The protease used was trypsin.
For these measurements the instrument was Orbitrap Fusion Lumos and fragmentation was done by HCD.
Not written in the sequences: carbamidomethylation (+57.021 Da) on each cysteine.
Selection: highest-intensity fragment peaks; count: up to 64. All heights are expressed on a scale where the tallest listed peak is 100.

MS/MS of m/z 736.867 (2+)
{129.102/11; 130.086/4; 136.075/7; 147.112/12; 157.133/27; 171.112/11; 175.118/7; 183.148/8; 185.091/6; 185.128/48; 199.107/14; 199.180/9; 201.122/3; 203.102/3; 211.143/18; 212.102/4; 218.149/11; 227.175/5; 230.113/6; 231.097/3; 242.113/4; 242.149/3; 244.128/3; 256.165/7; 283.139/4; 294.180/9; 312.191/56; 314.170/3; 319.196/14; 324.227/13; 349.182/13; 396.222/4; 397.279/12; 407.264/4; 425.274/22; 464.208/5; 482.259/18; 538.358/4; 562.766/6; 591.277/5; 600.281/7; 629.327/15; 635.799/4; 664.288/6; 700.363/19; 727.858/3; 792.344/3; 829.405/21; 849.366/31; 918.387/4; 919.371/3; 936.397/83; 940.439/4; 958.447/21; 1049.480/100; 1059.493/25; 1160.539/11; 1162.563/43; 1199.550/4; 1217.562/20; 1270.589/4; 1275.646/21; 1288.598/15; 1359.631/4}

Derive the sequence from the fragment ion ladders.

The precursor at m/z 736.867, charge 2+, has a neutral mass of 1471.719 Da.

y ladder from the C-terminus, baseline water + proton = 19.018:
y1 147.112: +128.094 = K
y2 218.149: +71.037 = A
y3 319.196: +101.047 = T
y4 482.259: +163.063 = Y
y5 629.327: +147.068 = F
y6 700.363: +71.036 = A
y7 829.405: +129.042 = E
y8 958.447: +129.042 = E
y9 1059.493: +101.046 = T
y10 1160.539: +101.046 = T
y11 1217.562: +57.023 = G
y12 1288.598: +71.036 = A
y13 1359.631: +71.033 = A
From the final y ion to the full peptide (MH+): 113.10 = L/I

b series, read from the N-terminus, starting from a proton (1.007):
b2 185.128: +184.121 = possibly A + L/I
b3 256.165: +71.037 = A

Result: LAAGTTEEAFYTAK, 1471.719 Da (calculated). The steps do not tell L from I, so the letters chosen there are not shown by the ladders.

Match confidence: near certain, 99%
Explained peaks:
y1-H2O	129.102
y1-NH3	130.086
immonium Y	136.075
y1	147.112
a2	157.133
b2	185.128
y2-NH3	201.122
int. AGT-H2O	212.102
y2	218.149
int. AGT	230.113
b3	256.165
y3	319.196
b5-H2O	396.222
y4	482.259
y11-H2O^2+	600.281
y5	629.327
y12-H2O^2+	635.799
y6	700.363
prec-H2O^2+	727.858
y7	829.405
y8-H2O	940.439
y8	958.447
y9	1059.493
y10	1160.539
y11-H2O	1199.550
y11	1217.562
y12-H2O	1270.589
y12	1288.598
y13	1359.631
Likely interfering peptide: TPLIISGQAEDSSR (2+), giving y1 175.118, b2 199.107, b3 312.191, y3 349.182, b4 425.274, y4 464.208, b5 538.358, y6 664.288, y7 792.344, y8 849.366, y9 936.397, y10 1049.480, y11 1162.563, y12 1275.646